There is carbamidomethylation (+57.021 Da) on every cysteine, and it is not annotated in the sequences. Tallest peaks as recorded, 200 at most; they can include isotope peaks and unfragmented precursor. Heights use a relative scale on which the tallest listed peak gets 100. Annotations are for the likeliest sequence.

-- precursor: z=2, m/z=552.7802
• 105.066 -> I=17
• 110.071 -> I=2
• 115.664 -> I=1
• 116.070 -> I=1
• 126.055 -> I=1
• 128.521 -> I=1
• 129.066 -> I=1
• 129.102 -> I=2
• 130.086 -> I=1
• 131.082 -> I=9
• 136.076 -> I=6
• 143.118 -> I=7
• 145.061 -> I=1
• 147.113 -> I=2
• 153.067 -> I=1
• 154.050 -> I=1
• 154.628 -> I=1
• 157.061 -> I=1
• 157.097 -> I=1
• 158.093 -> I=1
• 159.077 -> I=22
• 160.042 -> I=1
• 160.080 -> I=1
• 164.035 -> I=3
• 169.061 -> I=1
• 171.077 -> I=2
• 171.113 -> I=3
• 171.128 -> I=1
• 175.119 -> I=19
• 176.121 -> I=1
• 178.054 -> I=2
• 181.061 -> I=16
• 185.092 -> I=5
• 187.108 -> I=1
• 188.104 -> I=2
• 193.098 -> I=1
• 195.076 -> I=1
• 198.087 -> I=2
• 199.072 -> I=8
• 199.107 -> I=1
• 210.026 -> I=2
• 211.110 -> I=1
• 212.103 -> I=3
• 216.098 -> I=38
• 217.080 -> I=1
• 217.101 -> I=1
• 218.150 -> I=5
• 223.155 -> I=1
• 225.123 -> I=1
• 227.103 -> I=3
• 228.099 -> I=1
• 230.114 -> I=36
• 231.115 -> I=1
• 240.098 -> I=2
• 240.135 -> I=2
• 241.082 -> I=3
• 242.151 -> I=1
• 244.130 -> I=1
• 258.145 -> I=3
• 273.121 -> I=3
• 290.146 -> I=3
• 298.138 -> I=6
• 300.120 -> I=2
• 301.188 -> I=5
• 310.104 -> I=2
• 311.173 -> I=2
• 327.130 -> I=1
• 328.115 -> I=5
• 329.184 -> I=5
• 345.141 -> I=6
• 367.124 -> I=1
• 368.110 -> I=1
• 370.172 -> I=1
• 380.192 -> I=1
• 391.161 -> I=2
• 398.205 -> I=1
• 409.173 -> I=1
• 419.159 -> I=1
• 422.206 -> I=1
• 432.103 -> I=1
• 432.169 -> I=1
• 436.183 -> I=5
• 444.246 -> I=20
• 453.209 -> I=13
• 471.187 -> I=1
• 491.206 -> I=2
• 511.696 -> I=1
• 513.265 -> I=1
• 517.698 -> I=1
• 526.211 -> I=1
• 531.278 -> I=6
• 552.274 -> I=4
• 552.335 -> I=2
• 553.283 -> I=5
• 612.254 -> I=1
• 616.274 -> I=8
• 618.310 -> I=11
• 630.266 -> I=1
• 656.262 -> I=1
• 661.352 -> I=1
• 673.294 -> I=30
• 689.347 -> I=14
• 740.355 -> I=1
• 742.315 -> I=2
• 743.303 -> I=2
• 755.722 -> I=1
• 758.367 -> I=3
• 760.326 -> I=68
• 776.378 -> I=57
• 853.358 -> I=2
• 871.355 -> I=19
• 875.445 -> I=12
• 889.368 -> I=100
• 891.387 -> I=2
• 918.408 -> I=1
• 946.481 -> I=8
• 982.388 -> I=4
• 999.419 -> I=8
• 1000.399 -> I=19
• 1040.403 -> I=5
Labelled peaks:
147.113: y1 +K
218.150: y2 +A
444.246: y4 +PE
531.278: y5 +S
618.310: y6 +S
689.347: y7 +A
776.378: y8 +S
875.445: y9 +V
946.481: y10 +A
159.077: b2 +SA
230.114: b3 +A
329.184: b4 +V
758.367: b9
129.102: y1-H2O
130.086: y1-NH3
513.265: y5-H2O
212.103: b3-H2O
311.173: b4-H2O
398.205: b5-H2O
740.355: b9-H2O
131.082: a2
301.188: a4
240.135: internal-AVS-H2O
242.151: internal-AAV
258.145: internal-AVS
298.138: internal-PEA
160.080: b2 13C
231.115: b3 13C
Match: SAAVSASSPEAK (0.99)
Mods: none
Molecular formula: C45H77N13O19
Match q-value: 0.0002
Protein: DNA mismatch repair protein Msh6 (Msh6, P54276)
Protein positions: 56-67
Precursor neutral mass: 1103.546 Da
Order not fixed by the main ion series: S1-A2

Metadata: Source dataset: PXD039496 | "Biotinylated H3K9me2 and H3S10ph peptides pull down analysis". The sample originates from Mus musculus. The sample: strain: EGFP-SSC cell line; material: spermatogonial stem cell lysate; treatment: H3S10ph peptide bait; time: 48 h differentiation co-culture; extract: biotin-streptavidin peptide pull-down, on-bead digest. Enzyme: trypsin. The instrument was Orbitrap Fusion Lumos. These are deconvoluted peaks, so an ion of higher charge, the precursor included, can appear at its 1+ m/z.